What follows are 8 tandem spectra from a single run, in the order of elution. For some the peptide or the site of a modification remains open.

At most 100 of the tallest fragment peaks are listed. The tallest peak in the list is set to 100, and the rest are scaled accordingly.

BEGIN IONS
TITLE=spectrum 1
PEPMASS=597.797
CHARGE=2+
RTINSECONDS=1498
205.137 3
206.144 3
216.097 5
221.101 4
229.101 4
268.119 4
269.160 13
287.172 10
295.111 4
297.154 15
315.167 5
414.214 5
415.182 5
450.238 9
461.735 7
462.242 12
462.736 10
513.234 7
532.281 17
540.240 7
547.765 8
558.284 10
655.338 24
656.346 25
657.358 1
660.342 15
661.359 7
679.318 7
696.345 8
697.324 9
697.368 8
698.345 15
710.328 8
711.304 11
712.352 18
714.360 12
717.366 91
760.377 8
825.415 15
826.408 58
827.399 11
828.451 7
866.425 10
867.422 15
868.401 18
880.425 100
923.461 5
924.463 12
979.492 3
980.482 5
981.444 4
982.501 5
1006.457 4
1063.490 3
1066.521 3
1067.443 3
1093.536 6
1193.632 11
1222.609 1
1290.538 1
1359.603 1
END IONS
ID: AGSVYGGAGGSGVR
Confidence: 90%
Share of listed intensity explained: 36%
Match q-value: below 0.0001
Observed mass: 1193.579 Da
Identified fragments: 880.425 y10; 717.366 y9; 532.281 y6; 660.342 y8; 297.154 b4-H2O; 287.172 a4; 216.097 b3; 315.167 b4; 1066.521 y12; 979.492 y11

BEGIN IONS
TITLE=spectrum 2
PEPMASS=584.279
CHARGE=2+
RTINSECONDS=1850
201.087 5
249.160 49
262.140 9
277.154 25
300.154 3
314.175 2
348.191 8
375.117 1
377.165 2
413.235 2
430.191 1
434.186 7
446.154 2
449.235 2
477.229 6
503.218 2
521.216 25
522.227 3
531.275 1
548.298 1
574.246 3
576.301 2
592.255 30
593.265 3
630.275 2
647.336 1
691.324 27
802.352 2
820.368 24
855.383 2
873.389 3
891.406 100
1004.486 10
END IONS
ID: YLAEVASGDDK
Confidence: 99%
Share of listed intensity explained: 94%
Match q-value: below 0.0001
Observed mass: 1166.543 Da
Identified fragments: 891.406 y9; 249.160 a2; 592.255 y6; 691.324 y7; 277.154 b2; 521.216 y5; 820.368 y8; 1004.486 y10; 262.140 y2; 348.191 b3; 434.186 y4; 477.229 b4; 201.087 int. AE; 873.389 y9-H2O; 300.154 int. AEV; 574.246 y6-H2O; 576.301 b5; 802.352 y8-H2O; 449.235 a4; 377.165 y3; 413.235 int. LAEV; 647.336 b6

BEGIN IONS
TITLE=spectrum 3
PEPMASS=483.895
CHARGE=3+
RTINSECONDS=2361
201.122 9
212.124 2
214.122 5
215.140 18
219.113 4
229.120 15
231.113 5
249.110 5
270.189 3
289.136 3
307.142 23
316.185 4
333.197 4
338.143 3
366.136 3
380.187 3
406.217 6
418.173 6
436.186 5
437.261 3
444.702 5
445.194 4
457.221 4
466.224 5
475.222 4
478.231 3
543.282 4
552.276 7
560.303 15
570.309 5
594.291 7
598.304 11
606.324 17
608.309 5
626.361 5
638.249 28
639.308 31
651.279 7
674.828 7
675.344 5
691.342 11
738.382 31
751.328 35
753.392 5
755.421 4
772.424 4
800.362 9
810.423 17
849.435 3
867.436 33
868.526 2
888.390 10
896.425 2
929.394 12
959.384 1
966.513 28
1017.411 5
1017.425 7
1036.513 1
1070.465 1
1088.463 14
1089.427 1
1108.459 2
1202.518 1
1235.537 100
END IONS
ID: TIFAEHISDEC(+57.02)K
Confidence: 80%
Also possible: TIFAEHLSDEC(+57.02)K - 20%
Leucine and isoleucine cannot be told apart here.
Observed mass: 1448.663 Da
Identified fragments for the leading candidate: 1235.537 y10; 751.328 y6; 638.249 y5; 307.142 y2; 215.140 b2; 1088.463 y9; 888.390 y7; 1017.425 y8; 418.173 y3-H2O; 436.186 y3; 444.702 y7++; 445.194 int. ISDE; 338.143 int. AEH; 289.136 y2-H2O; 1070.465 y9-H2O

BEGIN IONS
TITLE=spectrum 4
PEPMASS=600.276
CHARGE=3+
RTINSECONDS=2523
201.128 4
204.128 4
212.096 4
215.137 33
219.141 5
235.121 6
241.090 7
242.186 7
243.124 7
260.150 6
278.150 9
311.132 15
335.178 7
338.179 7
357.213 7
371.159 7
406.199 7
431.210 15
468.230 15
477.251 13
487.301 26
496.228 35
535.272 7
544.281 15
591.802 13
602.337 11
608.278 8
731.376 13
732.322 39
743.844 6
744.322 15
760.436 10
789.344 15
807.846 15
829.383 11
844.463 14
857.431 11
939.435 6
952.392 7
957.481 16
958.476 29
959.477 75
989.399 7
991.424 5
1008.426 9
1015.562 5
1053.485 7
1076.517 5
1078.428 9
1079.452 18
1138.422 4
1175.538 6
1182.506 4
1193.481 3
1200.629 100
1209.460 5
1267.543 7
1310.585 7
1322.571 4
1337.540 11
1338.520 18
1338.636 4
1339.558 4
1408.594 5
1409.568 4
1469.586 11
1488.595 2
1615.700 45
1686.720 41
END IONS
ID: LAEQAERYDDMAGAMK
Confidence: 90%
Share of listed intensity explained: 6%
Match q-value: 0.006
Observed mass: 1797.806 Da
Identified fragments: 807.846 y14++; 477.251 y5; 278.150 y2; 608.278 y6; 1076.517 b9; 1322.571 b11; 1339.558 y12-H2O

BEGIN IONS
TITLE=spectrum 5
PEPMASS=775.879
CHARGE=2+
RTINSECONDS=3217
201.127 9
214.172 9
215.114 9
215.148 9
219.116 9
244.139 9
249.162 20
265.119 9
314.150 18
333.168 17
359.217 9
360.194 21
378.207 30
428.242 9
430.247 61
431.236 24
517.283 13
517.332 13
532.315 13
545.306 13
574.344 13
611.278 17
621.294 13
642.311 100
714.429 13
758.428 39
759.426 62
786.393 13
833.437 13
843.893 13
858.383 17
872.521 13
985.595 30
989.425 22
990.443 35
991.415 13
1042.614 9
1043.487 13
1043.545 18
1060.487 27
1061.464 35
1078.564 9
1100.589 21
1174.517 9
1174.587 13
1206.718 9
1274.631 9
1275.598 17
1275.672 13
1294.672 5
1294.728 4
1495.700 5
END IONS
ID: LYTLAMTDPDAPSR
Confidence: 90%
Share of listed intensity explained: 32%
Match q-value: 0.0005
Source protein: Phosphatidylethanolamine binding protein 1 (pebp1, A0A8C7PUI3)
Protein positions: 72-85
Observed mass: 1549.743 Da
Identified fragments: 642.311 y6; 430.247 y4; 378.207 b3; 1060.487 y10; 989.425 y9; 360.194 b3-H2O; 249.162 a2; 858.383 y8; 244.139 y2-H2O

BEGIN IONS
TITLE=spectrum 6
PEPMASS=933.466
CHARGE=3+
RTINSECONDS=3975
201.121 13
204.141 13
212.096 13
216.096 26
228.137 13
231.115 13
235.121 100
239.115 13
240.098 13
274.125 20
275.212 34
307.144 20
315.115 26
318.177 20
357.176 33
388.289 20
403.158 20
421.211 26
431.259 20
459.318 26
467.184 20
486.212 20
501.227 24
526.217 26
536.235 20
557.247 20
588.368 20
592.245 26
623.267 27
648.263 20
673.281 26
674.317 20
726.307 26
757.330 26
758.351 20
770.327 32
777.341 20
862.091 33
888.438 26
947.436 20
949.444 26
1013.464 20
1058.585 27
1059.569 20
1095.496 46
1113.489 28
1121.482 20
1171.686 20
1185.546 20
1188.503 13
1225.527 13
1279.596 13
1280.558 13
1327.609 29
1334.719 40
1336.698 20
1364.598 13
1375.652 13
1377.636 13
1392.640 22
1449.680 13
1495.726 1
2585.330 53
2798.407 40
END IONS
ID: VDPHLC(+57.02)DFLETHYLNEQVEAIKK
Confidence: 90%
Share of listed intensity explained: 13%
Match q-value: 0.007
Observed mass: 2797.376 Da
Identified fragments: 1334.719 y11; 275.212 y2; 1327.609 b11; 1058.585 y9; 588.368 y5; 1171.686 y10; 388.289 y3

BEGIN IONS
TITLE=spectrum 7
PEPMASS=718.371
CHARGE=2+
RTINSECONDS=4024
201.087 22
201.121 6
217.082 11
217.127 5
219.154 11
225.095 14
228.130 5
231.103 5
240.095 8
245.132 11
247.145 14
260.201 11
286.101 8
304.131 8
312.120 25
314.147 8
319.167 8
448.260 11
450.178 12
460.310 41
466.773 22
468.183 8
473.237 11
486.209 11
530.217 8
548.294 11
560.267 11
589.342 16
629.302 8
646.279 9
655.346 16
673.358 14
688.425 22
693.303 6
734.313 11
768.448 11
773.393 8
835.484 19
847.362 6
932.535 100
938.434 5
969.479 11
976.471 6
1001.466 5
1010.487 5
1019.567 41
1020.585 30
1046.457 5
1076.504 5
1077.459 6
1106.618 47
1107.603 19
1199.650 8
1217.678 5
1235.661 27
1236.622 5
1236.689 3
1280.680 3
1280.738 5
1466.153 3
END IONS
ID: EAESSPFVESLLK
Confidence: 99%
Share of listed intensity explained: 54%
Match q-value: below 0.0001
Observed mass: 1434.727 Da
Identified fragments: 932.535 y8; 1106.618 y10; 1019.567 y9; 460.310 y4; 1235.661 y11; 312.120 b3-H2O; 201.087 b2; 466.773 y8++; 688.425 y6; 835.484 y7; 247.145 int. FV; 673.358 int. PFVESL; 217.082 int. ES; 260.201 y2; 473.237 int. PFVE; 560.267 int. PFVES; 201.121 int. SL

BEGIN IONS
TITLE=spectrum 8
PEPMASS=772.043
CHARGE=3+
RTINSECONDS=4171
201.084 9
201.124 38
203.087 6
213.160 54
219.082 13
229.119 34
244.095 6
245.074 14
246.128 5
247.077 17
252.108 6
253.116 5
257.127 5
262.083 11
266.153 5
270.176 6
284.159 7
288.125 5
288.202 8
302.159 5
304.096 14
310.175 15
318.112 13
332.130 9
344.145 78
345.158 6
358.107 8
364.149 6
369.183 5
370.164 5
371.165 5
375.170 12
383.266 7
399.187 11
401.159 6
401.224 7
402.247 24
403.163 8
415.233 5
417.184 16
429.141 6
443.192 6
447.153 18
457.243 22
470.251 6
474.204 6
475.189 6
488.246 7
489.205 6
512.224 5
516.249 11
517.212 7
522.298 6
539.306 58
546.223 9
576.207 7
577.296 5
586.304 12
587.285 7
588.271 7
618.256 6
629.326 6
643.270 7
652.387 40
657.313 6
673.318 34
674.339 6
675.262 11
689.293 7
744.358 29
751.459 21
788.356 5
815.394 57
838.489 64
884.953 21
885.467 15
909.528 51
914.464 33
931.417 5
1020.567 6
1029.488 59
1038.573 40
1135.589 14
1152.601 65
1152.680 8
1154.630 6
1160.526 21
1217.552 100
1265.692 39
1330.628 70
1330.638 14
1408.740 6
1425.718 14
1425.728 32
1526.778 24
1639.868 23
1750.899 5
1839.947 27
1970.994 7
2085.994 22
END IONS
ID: VEDMAELTC(+57.02)LNEASVLHNIR
Confidence: 99%
Share of listed intensity explained: 53%
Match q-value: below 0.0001
Observed mass: 2313.107 Da
Identified fragments: 344.145 b3; 1152.601 y10; 838.489 y7; 539.306 y4; 213.160 int. VL; 909.528 y8; 1038.573 y9; 652.387 y5; 1265.692 y11; 201.124 a2; 229.119 b2; 1425.728 y12; 1839.947 y16; 402.247 y3; 1526.778 y13; 1639.868 y14; 2085.994 y18; 884.953 y15++; 751.459 y6; 447.153 int. EDMA; 247.077 int. DM; 1135.589 y10-NH3; 219.082 int. DM-CO; 318.112 int. DMA; 375.170 int. LTC(+57.02); 675.262 b6; 546.223 b5; 332.130 int. MAE; 288.202 y2; 517.212 int. C(+57.02)LNE; 1970.994 y17; 1020.567 y9-H2O; 203.087 int. MA; 475.189 b4; 244.095 int. NE; 252.108 int. HN; 788.356 b7; 1750.899 y15-H2O

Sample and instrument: Organism(s): Oncorhynchus mykiss. Posterior intestinal mucosa scraped, pooled from 3 fish, lysed in urea/thiourea/CHAPS buffer, FASP digestion with trypsin/Lys-C, iRT peptides spiked; microflow C18 LC on TripleTOF 5600+, information-dependent acquisition (Top-40) for library, SWATH for quantification. Sample conditions: material: posterior intestinal mucosa; treatment: mock exposure (sterile tryptic soya broth); time: 3 days post exposure; extract: FASP tryptic digest. Digestion of the proteins employed trypsin. The peptides were measured on TripleTOF 5600.